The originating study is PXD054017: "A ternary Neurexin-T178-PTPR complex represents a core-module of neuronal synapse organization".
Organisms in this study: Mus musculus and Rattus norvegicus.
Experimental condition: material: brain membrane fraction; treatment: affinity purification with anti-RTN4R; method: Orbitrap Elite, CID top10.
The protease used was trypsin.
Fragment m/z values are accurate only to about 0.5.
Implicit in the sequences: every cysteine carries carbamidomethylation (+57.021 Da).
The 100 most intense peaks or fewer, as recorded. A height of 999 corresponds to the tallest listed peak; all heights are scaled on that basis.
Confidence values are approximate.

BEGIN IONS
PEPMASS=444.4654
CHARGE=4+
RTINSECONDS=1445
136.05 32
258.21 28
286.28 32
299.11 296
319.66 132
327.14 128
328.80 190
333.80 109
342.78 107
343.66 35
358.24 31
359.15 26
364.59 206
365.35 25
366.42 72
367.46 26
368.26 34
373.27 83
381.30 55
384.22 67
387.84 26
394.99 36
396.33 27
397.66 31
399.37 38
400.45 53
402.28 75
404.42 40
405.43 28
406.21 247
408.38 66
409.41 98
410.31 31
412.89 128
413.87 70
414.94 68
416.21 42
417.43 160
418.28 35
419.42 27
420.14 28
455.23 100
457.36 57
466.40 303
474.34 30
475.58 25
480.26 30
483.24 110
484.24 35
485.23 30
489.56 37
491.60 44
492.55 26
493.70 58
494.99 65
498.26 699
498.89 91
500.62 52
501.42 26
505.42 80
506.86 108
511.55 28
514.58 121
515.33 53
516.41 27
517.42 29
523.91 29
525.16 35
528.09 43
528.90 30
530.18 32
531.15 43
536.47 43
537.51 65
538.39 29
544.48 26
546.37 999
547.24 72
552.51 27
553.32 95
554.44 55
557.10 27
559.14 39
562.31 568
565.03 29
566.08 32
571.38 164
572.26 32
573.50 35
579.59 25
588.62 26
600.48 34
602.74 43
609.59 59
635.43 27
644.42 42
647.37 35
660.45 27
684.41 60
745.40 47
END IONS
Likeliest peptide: TRPESICSVTSSGHEK
Confidence: 99%
Modifications: only the fixed ones; Molecular formula: C71H119N23O28S; Calculated monoisotopic mass: 1773.8316 Da; Bond coverage: 3 of 15; Source protein: Pleckstrin homology domain containing, family A member 5 (Plekha5, E9Q6H8); Position in protein: 474-489; Precursor neutral mass: 1773.832 Da; Order not shown by the fragments: T1-S5, C7-V9, T10-K16
Peak assignments: a3 = 327.14 | b6++ = 342.78 | y7++ = 373.27 | y9++ or b8++ = 466.40 | b9-H2O++ or y14+++ = 506.86 | y10++ = 546.37 | b5-H2O = 553.32 | b5 = 571.38 | b5 M+1 = 572.26 | b6 = 684.41 | y7 = 745.40